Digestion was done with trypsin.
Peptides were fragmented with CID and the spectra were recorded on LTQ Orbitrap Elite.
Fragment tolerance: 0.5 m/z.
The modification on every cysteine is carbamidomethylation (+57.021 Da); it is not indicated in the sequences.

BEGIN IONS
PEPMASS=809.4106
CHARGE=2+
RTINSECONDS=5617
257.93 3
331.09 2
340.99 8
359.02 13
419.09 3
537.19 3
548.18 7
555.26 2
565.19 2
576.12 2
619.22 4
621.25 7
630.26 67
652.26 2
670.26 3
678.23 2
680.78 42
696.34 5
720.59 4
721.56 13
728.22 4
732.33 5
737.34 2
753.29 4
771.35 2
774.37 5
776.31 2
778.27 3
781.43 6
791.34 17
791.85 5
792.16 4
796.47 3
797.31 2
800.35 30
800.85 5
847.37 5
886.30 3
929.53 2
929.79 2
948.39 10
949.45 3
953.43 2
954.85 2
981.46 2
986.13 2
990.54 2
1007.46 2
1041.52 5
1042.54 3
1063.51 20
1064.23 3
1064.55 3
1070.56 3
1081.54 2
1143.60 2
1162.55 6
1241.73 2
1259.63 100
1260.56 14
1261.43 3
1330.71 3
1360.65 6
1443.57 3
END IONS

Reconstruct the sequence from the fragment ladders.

The precursor has m/z 809.4106 and charge 2+, which gives a neutral mass of 1616.807 Da.

From a start of water plus a proton (19.018), the y ions read from the C-terminal end:
y? 419.09: +400.07 = a stretch that the mass alone does not identify
y? 548.18: +129.09 = E
y? 619.22: +71.04 = A
y? 732.33: +113.11 = L/I
y? 847.37: +115.04 = D
y? 948.39: +101.02 = T
y? 1063.51: +115.12 = D
y? 1162.55: +99.04 = V
y? 1259.63: +97.08 = P
y? 1360.65: +101.02 = T
Difference between MH+ and the last y ion: 257.16 = maybe A + W, or C(+57.02) + P, or E + K/Q, or R + T; order not shown

b series, read from the N-terminus, starting from a proton (1.007):
b? 359.02: +358.01 = a stretch that the mass alone does not identify
b? 555.26: +196.24 = maybe P + V; order not shown
b? 670.26: +115.00 = D
b? 771.35: +101.09 = T
b? 886.30: +114.95 = D
b? 1070.56: +184.26 = maybe A + L/I, or P + S; order not shown
b? 1330.71: +260.15 = maybe E + M, or F + L/I, or L/I + M(+15.99), or P + Y; order not shown
b? 1443.57: +112.86 = L/I
From the final b ion to the full peptide (MH+, water subtracted): 156.23 = R

Given the precursor mass, the b ion at 1330.71 and the y ion at 419.09 break bonds that are 130.98 apart: M

From these steps alone: [257.16]TPVDTDLAEMLR. Each L may be isoleucine.

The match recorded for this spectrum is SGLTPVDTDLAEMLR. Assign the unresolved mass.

Gap 257.16 -> SGL (257.138)
Its calculated mass is 1616.808 Da, and the precursor gives 1616.807.

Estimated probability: 99%
Peak annotations: 331.09: a(4), 340.99: b(4)-H2O, 359.02: b(4), 419.09: y(3), 537.19: b(6)-H2O, 548.18: y(4), 555.26: b(6), 619.22: y(5), 630.26: y(11)^2, 652.26: b(7)-H2O, 670.26: b(7), 680.78: y(12)^2, 732.33: y(6), 753.29: b(8)-H2O, 771.35: b(8), 800.35: precursor-H2O^2, 847.37: y(7), 886.30: b(9), 948.39: y(8), 949.45: y(8) 13C, 981.46: b(10)-H2O, 1063.51: y(9), 1070.56: b(11), 1162.55: y(10), 1259.63: y(11), 1260.56: y(11) 13C, 1330.71: b(13), 1360.65: y(12), 1443.57: b(14)